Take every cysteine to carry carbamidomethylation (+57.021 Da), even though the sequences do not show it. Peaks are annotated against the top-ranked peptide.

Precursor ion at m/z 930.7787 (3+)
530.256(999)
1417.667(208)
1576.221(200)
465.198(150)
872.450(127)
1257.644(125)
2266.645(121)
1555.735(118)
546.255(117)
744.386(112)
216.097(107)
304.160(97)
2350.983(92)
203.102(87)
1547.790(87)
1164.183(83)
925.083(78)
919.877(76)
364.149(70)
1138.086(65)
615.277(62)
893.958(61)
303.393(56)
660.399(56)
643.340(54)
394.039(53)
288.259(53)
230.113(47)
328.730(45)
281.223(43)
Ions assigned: 304.160 -> y2, 530.256 -> y4, 643.340 -> y5, 744.386 -> y6, 872.450 -> y7, 1257.644 -> y11, 1417.667 -> y12, 203.102 -> b2, 465.198 -> b4, 546.255 -> b5-18, 216.097 -> internal QS, 230.113 -> internal TQ, 364.149 -> internal TFD
Possible identities:
  TTFDVVTQSGTVHCAQSVQTIPEER, good
Mods: only the fixed ones | Formula: C117H188N34O43S | Calculated mass: 2789.3290 Da | Precursor error: -5.3 ppm | Bond coverage: 9 of 24 | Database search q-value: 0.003 | Measured neutral mass: 2789.314 Da

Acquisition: Sampled organism(s): Schistosoma mansoni. Conditions of this sample: material: esophageal fragment of adult worm; time: adult, 45 days after mouse infection. Digestion: trypsin. Data were collected on Q Exactive HF.